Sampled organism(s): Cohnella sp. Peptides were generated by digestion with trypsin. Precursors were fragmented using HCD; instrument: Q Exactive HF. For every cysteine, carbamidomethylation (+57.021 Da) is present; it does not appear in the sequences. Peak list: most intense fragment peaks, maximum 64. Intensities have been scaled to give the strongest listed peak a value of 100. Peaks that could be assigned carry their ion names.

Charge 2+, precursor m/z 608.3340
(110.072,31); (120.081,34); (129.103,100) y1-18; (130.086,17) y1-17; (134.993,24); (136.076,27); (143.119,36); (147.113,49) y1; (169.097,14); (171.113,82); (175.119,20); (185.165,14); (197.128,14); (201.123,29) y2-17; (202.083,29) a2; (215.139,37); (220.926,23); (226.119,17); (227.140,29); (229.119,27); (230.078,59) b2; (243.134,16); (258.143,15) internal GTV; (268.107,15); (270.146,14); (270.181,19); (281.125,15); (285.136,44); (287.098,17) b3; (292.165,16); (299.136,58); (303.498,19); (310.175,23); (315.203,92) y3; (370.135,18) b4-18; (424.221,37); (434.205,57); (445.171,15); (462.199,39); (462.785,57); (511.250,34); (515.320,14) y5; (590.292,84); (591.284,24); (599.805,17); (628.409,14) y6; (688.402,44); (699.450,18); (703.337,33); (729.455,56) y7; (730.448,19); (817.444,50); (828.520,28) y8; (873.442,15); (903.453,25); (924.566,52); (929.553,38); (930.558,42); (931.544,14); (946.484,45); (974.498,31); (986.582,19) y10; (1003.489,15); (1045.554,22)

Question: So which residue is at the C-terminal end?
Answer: Lysine, written K.

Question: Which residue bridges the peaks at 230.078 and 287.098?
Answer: The peaks are 57.020 apart, matching glycine (G) with residue mass 57.021.

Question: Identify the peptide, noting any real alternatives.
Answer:
1. NDGTVTLTVPAK (confident)

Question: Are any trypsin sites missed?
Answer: No, none.

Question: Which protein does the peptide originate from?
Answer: Anti-sigma B factor RsbW (rsbW, A0ABT6TL62, Cohnella hashimotonis), residues 3 to 14.

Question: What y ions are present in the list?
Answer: y1, y3, y5, y6, y7, y8 and y10.